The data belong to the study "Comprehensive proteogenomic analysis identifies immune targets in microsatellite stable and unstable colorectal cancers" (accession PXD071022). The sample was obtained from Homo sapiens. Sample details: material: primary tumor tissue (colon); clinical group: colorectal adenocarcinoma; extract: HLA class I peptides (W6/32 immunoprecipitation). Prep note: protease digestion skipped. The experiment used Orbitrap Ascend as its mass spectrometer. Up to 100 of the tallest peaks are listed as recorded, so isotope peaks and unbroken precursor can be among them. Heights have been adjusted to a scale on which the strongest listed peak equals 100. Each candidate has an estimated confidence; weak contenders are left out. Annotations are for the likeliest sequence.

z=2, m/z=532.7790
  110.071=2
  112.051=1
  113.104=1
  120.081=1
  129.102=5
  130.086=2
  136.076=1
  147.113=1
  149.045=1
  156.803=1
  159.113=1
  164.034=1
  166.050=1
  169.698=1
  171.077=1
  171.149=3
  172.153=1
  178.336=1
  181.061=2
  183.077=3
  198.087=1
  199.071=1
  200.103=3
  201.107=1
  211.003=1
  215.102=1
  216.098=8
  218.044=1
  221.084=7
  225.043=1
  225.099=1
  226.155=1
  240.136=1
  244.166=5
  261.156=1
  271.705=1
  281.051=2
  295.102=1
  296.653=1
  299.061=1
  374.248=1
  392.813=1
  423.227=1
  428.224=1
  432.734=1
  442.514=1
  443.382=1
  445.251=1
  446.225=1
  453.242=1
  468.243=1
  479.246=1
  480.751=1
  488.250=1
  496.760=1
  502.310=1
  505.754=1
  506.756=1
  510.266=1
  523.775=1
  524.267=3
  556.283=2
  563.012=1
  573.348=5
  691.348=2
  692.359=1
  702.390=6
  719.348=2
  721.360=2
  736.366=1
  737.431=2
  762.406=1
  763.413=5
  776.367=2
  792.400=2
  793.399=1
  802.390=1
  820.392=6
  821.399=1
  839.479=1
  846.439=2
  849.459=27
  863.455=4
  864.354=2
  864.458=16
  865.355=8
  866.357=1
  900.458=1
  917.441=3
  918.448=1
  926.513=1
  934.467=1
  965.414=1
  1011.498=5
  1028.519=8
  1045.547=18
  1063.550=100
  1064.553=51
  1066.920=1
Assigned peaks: 147.11: y1, 374.25: y3, 502.31: y4, 573.35: y5, 702.39: y6, 849.46: y7, 216.10: b2, 129.10: y1-H2O, 130.09: y1-NH3, 480.75: y8-NH3(2+), 198.09: b2-H2O, 199.07: b2-NH3, 523.78: parent-H2O(2+), 524.27: parent-NH3(2+), 1064.55: parent, 120.08: Imm-F
Possible peptides:
#1 SQFEAQARK [0.99]
Formula: C45H73N15O15
Monoisotopic mass: 1063.5411 Da
Matched intensity: 30%
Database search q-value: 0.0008
Protein's organism: Homo sapiens
Neutral mass: 1063.543 Da
Order taken from the database: S1-Q2, A7-R8